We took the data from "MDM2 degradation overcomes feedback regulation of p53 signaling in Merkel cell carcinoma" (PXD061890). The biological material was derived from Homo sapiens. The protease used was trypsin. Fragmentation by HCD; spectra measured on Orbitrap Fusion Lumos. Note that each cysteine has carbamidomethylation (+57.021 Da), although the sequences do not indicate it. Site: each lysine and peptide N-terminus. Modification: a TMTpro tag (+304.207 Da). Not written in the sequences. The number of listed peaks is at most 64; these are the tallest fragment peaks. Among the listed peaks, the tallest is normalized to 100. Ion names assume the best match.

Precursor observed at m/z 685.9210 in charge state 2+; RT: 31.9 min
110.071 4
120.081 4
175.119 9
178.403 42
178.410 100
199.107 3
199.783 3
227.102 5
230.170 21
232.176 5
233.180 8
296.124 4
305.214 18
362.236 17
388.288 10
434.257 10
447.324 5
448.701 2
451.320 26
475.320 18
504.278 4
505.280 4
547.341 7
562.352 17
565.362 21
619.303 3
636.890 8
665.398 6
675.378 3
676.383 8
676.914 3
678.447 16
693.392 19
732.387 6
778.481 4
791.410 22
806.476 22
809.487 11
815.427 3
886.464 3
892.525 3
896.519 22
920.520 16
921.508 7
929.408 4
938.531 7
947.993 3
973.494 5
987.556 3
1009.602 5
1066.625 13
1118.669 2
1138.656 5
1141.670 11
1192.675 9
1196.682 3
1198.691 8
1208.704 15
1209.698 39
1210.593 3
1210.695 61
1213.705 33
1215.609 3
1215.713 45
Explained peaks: 305.214 [intact tag] | 362.236 [b1+] | 447.324 [a2+] | 451.320 [y1+] | 475.320 [b2+] | 562.352 [b3+] | 565.362 [y2+] | 665.398 [a4+] | 675.378 [b4-H2O+] | 676.914 [prec-H2O++] | 678.447 [y3+] | 693.392 [b4+] | 778.481 [a5+] | 806.476 [b5+] | 809.487 [y4+] | 892.525 [a6+] | 896.519 [y5+] | 920.520 [b6+] | 1009.602 [y6+]
Proposed peptide: GISMLNK - almost certain, 99%
Chemical formula: C48[13C]14H109N11[15N]4O16S | Theoretical neutral mass: 1369.8249 Da | Mass error: +1.9 ppm | Bond coverage: 6 of 6 | Protein match: Inter-alpha-trypsin inhibitor heavy chain H3 (ITIH3, Q06033) | Residues: 369-375 | Order taken from the database: none